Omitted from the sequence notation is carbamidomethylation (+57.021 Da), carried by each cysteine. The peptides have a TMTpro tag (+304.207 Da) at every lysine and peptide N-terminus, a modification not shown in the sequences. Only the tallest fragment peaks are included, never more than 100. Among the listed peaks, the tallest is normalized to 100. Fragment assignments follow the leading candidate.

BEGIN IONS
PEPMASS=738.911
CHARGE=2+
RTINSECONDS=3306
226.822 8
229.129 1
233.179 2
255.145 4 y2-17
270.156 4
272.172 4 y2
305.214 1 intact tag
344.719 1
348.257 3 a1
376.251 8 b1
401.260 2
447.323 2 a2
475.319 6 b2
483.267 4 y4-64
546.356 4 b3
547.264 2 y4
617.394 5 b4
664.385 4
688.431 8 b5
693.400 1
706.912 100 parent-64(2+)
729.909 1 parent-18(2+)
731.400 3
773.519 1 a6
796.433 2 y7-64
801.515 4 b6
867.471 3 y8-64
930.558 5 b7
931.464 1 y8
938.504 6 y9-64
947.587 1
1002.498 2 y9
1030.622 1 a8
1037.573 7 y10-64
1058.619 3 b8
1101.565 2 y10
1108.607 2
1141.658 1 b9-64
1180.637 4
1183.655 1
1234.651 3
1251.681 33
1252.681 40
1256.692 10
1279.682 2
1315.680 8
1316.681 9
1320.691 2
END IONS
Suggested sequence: AVAAALEQM[Oxidation]PR
Certainty: 99%
Other contenders: none
Chemical formula: C57[13C]7H110N16[15N]2O19S | Monoisotopic mass: 1475.8091 Da | Cleavages seen: 9 of 10 | Precursor neutral mass: 1475.807 Da

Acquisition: The peptides come from proteins digested with trypsin. The mass spectrometer was Orbitrap Fusion Lumos.